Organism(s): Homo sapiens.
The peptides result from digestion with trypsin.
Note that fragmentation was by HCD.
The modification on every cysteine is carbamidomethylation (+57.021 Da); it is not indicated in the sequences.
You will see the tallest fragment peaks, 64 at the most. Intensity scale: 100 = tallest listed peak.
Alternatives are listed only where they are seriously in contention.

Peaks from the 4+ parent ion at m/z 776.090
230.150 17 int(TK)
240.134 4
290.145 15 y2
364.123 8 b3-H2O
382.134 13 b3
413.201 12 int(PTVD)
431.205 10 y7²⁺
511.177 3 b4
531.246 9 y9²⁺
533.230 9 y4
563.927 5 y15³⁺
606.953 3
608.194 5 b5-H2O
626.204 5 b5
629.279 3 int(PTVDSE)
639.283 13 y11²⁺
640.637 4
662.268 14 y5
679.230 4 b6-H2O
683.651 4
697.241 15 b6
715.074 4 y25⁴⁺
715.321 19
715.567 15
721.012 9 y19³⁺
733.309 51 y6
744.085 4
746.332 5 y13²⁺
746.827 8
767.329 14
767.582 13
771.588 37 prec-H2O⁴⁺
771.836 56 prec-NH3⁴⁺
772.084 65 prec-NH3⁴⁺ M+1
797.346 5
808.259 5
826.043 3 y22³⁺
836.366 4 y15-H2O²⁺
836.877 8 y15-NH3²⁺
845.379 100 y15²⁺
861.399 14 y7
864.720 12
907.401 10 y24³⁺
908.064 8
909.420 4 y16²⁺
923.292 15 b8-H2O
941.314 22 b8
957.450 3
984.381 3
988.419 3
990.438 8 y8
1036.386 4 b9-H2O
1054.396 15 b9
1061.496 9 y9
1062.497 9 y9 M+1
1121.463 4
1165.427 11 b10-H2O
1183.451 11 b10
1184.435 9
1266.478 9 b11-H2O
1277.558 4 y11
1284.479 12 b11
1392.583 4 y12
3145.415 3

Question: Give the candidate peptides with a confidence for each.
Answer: EDHEDAEDLETKPTVDSEAEKAENEDR
Confidence in the match: 0.99